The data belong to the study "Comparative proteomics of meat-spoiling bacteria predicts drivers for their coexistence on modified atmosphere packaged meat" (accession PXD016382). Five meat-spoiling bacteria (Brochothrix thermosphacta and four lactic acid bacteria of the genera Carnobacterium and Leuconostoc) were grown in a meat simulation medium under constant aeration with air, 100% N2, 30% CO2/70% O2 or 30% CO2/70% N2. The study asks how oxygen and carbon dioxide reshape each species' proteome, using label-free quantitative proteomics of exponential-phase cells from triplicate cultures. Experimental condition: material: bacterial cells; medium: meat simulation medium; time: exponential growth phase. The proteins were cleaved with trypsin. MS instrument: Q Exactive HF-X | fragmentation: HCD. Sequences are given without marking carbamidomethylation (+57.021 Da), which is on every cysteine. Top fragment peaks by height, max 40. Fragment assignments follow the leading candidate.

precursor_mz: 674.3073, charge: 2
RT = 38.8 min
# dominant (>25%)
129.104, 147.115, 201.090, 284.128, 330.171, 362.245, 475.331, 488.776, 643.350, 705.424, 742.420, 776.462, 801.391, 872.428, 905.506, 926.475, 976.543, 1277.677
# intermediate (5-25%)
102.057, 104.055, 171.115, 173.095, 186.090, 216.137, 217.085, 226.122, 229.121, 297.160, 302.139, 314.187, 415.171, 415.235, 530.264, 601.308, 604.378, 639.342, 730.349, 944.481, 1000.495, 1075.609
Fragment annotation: E immonium at 102.057, M immonium at 104.055, y1-H2O at 129.104, y1 at 147.115, y5 at 601.308, y6 at 730.349, y7 at 801.391, y8 at 872.428, y9 at 1000.495
First choice: MSEQAAESYGFK
Reliability: very likely
Chemical formula: C58H86N14O21S
Theoretical neutral mass: 1346.5813 Da
Intensity explained: 24%
Backbone bonds with an ion: 6 of 11
Precursor neutral mass: 1346.600 Da
Order taken from the database: M1-E3, S8-F11